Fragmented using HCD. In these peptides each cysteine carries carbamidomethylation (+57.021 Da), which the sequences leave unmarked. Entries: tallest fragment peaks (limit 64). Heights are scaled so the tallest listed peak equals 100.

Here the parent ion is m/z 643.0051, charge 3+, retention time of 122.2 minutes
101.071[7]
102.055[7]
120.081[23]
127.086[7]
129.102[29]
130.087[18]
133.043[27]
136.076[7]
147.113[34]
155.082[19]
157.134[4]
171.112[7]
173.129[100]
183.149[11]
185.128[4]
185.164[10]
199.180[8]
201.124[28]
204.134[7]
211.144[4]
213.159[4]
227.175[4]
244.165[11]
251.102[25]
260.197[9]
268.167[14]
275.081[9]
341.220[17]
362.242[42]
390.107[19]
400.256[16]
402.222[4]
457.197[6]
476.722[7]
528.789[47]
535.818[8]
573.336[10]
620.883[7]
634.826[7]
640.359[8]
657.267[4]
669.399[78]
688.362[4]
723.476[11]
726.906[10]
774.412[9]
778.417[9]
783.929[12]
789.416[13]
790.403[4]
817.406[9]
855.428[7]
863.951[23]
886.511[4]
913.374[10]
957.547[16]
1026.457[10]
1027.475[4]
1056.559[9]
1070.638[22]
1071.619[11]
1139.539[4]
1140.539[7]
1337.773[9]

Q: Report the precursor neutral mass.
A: Neutral mass = 3 × (m/z − 1.00728) = 1925.993 Da.

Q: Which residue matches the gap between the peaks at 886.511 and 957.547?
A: The two peaks differ by 71.036; this matches alanine (A), residue mass 71.037.

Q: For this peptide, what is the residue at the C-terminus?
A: Lysine, written K.

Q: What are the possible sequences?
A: SICNDPGIIAENIRQVK - confident

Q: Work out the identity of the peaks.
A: Q immonium at 101.071, E immonium at 102.055, int(PG-CO) at 127.086, y1-H2O at 129.102, y1-NH3 at 130.087, C(cam) immonium at 133.043, y1 at 147.113, int(PG) at 155.082, int(IA-CO) at 157.134, int(GI) at 171.112, a2 at 173.129, int(IA) at 185.128, int(II-CO) at 199.180, b2 at 201.124, int(II) at 227.175, int(PGI) at 268.167, int(CN) at 275.081, int(CND) at 390.107, y9^2 at 535.818, y12^2 at 669.399, y13^2 at 726.906, y14^2 at 783.929, y15-NH3^2 at 855.428, y15^2 at 863.951, y7 at 886.511, y8 at 957.547, y9 at 1070.638, y12 at 1337.773